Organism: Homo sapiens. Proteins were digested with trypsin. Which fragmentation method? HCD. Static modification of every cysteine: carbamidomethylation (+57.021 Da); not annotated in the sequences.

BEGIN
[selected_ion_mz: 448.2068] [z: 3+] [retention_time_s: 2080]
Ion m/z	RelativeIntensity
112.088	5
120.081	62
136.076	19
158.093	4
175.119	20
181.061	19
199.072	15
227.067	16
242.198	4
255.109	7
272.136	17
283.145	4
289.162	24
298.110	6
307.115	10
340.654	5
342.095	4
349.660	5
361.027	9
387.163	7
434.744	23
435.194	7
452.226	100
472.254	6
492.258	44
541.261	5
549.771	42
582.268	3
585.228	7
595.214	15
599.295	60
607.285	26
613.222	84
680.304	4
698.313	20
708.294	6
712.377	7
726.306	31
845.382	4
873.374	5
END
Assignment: EDDDRIFYNR
Confidence: very high
Modifications: none
Formula: C57H83N17O21
Theoretical neutral mass: 1341.5949 Da
Error: +2.7 ppm
Intensity explained: 81%
Cleavages seen: 9 of 9
Marked peaks: 112.09 immonium R-NH3; 120.08 immonium F; 136.08 immonium Y; 158.09 y1-NH3+; 175.12 y1+; 227.07 b2-H2O+; 272.14 y2-NH3+; 289.16 y2+; 307.12 b5-H2O++; 342.10 b3-H2O+; 387.16 int. DDR; 434.74 y6++; 452.23 y3+; 492.26 y7++; 541.26 y8-NH3++; 549.77 y8++; 582.27 y4-NH3+; 599.30 y4+; 607.29 y9++; 613.22 b5-H2O+; 712.38 y5+; 726.31 b6-H2O+; 873.37 b7-H2O+